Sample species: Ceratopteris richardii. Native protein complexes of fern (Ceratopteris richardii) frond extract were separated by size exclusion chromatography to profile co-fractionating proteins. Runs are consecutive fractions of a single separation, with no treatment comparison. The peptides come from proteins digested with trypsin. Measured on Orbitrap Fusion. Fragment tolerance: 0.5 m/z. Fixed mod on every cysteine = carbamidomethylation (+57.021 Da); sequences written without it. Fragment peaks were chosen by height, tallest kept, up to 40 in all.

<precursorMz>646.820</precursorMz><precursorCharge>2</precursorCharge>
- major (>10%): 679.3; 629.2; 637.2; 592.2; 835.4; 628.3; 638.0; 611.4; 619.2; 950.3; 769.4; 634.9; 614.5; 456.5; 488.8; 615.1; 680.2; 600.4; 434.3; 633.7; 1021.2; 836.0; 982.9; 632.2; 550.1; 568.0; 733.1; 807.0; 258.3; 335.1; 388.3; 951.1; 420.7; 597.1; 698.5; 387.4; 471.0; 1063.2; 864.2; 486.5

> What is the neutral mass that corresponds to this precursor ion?
The calculation (m/z − 1.00728) × 2 returns 1291.625 Da.

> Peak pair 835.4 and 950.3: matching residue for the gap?
The gap comes to 114.9. The residue that fits is aspartate (D), residue mass 115.0.

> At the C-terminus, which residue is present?
Lysine (K)

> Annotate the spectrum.
  335.1 y3
  434.3 y4
  592.2 y6
  679.3 y7
  680.2 y7 isotope
  835.4 y9
  950.3 y10
  951.1 y10 isotope
  1021.2 y11

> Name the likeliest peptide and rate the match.
1. EAAADGVSGTVSTK, 0.99

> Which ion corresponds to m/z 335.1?
The peak at m/z 335.1 belongs to y3, i.e. the last 3 residues (STK), charge 1+.